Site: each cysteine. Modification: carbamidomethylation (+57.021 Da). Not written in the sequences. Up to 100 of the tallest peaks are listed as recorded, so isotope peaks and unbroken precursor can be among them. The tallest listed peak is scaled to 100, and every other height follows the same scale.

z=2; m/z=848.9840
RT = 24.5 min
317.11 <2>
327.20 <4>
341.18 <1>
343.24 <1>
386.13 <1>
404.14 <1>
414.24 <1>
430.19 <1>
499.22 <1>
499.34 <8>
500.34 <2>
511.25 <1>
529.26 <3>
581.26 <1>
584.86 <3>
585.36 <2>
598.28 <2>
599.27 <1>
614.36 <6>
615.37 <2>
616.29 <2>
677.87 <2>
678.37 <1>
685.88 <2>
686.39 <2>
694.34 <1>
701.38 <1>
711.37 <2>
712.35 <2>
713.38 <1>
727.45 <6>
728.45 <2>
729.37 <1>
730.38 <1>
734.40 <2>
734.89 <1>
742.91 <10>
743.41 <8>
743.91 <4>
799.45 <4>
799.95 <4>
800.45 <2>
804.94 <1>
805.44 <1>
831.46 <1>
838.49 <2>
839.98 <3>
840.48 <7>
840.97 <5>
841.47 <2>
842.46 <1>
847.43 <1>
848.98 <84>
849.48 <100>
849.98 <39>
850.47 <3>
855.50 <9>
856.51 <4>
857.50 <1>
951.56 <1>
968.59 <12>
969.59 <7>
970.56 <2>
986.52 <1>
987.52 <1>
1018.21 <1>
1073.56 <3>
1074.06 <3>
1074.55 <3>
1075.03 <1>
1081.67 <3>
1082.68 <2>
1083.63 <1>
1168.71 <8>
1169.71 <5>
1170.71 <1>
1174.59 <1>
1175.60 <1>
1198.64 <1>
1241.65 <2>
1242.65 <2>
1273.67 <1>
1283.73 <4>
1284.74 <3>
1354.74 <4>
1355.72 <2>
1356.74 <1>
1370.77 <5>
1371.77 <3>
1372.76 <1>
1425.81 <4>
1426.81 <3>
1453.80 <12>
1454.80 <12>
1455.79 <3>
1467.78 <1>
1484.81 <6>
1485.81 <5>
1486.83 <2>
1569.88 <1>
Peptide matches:
- VLNSDSILQIDRVPK (prob. 99%)
PTMs: none; Intensity explained: 90%; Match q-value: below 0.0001; Observed mass: 1695.953 Da; Order not shown by the fragments: P14-K15
Matched peaks: 317.11: int(NSD), 327.20: b3, 343.24: y3, 404.14: int(NSDS), 414.24: b4, 430.19: int(LNSD), 499.34: y4, 500.34: y4 M+1, 511.25: b5-H2O, 529.26: b5, 584.86: y10²⁺, 585.36: y10²⁺ M+1, 598.28: b6-H2O, 599.27: b6-NH3, 614.36: y5, 615.37: y5 M+1, 616.29: b6, 677.87: b12²⁺, 678.37: b12²⁺ M+1, 685.88: y12²⁺, 686.39: y12²⁺ M+1, 711.37: b7-H2O, 712.35: b7-NH3, 727.45: y6, 728.45: y6 M+1, 734.40: y13-NH3²⁺, 742.91: y13²⁺, 743.41: y13²⁺ M+1, 743.91: y13²⁺ M+2, 799.45: y14²⁺, 799.95: y14²⁺ M+1, 800.45: y14²⁺ M+2, 838.49: y7-NH3, 839.98: precursor-H2O²⁺, 840.48: precursor-NH3²⁺, 840.97: precursor-NH3²⁺ M+1, 841.47: precursor-NH3²⁺ M+2, 842.46: b8, 848.98: precursor²⁺, 849.48: precursor²⁺ M+1, 849.98: precursor²⁺ M+2, 855.50: y7, 856.51: y7 M+1, 951.56: y8-NH3, 968.59: y8, 969.59: y8 M+1, 1081.67: y9, 1082.68: y9 M+1, 1168.71: y10, 1169.71: y10 M+1, 1170.71: y10 M+2, 1198.64: b11, 1283.73: y11, 1284.74: y11 M+1, 1354.74: b12, 1370.77: y12, 1371.77: y12 M+1, 1372.76: y12 M+2, 1425.81: a13, 1426.81: a13 M+1, 1453.80: b13, 1454.80: b13 M+1, 1467.78: y13-NH3, 1484.81: y13, 1485.81: y13 M+1

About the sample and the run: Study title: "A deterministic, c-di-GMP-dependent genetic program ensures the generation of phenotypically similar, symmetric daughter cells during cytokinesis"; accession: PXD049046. The sample under study is from Myxococcus xanthus. Recorded for this sample: material: cells; treatment: biotin 100 µM and cephalexin 35 µg/ml; time: 4 h; medium: 1% CTT liquid medium; extract: streptavidin enrichment of biotinylated proteins, on-bead tryptic digest. Protein digestion was performed with trypsin. Tandem mass spectra were obtained on Orbitrap Exploris 480 by means of HCD fragmentation.